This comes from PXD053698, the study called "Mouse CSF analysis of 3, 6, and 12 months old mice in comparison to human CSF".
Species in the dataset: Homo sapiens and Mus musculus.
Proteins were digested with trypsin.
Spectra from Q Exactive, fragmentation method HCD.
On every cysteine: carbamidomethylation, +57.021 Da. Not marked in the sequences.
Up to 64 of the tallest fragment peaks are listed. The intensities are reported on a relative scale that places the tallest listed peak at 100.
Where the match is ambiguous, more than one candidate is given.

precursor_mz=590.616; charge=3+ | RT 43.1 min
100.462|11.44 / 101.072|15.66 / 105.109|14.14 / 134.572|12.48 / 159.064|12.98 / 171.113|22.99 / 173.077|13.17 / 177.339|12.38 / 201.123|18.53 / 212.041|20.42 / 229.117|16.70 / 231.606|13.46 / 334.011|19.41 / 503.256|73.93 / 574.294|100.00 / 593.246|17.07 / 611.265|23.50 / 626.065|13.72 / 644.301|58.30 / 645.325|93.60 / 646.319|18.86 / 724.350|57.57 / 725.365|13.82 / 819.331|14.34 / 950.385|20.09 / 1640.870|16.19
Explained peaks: imm(Q) (101.072) | a2 (171.113) | y5 (503.256) | y6 (574.294) | b6 (611.265) | y7 (645.325) | b7 (724.350)
Peptide: TPPGEELADSQAAGGNQK (highly likely, 90%)
PTMs: none; Explained intensity: 53%